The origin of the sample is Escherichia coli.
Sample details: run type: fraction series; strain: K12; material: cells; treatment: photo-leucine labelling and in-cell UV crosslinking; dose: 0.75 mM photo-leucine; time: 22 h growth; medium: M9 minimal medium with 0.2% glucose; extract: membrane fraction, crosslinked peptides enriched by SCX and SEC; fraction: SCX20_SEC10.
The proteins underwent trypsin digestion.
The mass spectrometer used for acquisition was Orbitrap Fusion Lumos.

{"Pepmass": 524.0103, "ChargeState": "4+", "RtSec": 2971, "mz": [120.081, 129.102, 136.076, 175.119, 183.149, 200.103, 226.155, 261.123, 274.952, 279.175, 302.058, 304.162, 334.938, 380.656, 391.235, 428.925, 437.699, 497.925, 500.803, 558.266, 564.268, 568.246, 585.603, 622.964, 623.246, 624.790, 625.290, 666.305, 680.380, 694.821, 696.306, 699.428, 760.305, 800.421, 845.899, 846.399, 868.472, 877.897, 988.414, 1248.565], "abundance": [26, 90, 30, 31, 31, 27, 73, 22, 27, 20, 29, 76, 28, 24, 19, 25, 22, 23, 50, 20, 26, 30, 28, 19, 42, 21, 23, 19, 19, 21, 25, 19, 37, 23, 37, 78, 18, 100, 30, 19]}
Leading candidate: LPKPYVM[Oxidation]LFDLHGM[Oxidation]DER (almost certain, 99%)
Modified residues: oxidation on M7 and oxidation on M14 | Formula: C94H145N23O27S2 | Precursor mass error: -0.0 ppm | Intensity explained: 46% | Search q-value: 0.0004 | From protein: NADH-quinone oxidoreductase subunit C/D (nuoC, Q8XCW9) | Location: 67-83 | Taxon: Escherichia coli | Precursor neutral mass: 2092.012 Da
Interpreted peaks: y14++ at 877.897, y2 at 304.162, y5 at 623.246, y14-CH4SO++ at 845.899, y6 at 760.305, y1 at 175.119, a2 at 183.149, immonium Y at 136.076, y8 at 988.414, y9++ at 568.246, y14+++ at 585.603, immonium F at 120.081, y6-CH4SO at 696.306, y6++ at 380.656, y10++ isotope at 625.290, y10++ at 624.790, y10 at 1248.565